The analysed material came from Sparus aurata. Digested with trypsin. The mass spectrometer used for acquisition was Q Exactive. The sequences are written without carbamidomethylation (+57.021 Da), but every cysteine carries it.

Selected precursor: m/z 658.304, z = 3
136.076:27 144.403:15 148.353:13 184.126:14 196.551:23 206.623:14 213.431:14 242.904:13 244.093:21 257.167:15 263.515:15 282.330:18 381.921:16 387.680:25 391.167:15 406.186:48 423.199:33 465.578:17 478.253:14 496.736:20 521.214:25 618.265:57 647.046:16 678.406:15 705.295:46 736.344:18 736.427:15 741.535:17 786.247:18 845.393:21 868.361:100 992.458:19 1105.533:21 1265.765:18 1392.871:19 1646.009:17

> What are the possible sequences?
N[+0.9840]GVEHVHAFIYSPDACR - 90%

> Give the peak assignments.
y7 at 868.361, y5 at 618.265, y3 at 406.186, y6 at 705.295, b8++ at 423.199, immonium Y at 136.076, b7++ at 387.680, y4 at 521.214, b10 at 1105.533, b8 at 845.393, b9++ at 496.736, b9 at 992.458

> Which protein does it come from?
Uricase (uox, A0A671YRD6), residues 118 to 134.

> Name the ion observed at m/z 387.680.
The peak at m/z 387.680 is the ion b7++, which here means the first 7 residues (NGVEHVH), charge 2+.